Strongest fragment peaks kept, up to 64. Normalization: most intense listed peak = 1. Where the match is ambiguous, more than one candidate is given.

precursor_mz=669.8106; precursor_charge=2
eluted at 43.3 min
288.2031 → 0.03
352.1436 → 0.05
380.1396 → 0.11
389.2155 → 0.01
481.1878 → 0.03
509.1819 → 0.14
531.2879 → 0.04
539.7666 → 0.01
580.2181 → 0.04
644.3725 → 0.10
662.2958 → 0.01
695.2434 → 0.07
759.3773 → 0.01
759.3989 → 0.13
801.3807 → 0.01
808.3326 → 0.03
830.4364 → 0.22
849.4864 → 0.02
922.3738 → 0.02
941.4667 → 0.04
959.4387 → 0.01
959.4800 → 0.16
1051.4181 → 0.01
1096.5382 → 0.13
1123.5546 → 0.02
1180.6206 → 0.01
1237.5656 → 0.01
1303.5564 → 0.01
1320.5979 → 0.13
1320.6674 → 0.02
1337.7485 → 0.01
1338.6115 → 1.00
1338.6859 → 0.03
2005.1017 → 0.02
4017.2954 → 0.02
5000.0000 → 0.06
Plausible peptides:
  [Gln->pyro-Glu]-QMHEADLNELR, 0.99
Calculated monoisotopic mass: 1337.6034 Da
Mass error: +2.4 ppm
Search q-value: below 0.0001
Order not fixed by the main ion series: Q1-M2, L10-R11
Annotated peaks:
- y2+, 288.2031
- a3+, 352.1436
- b3+, 380.1396
- a4+, 481.1878
- b4+, 509.1819
- y4+, 531.2879
- y9-H2O++, 539.7666
- b5+, 580.2181
- y5+, 644.3725
- b6+, 695.2434
- y6+, 759.3989
- b7+, 808.3326
- y7+, 830.4364
- b8+, 922.3738
- y8-H2O+, 941.4667
- y8+, 959.4800
- b9+, 1051.4181
- y9+, 1096.5382
- p+, 1338.6115

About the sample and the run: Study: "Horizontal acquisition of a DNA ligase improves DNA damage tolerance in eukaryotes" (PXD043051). This sample is of Adineta vaga origin. Conditions of this sample: material: whole animal soluble protein extract. For digestion, trypsin was used. These spectra were measured on timsTOF Pro.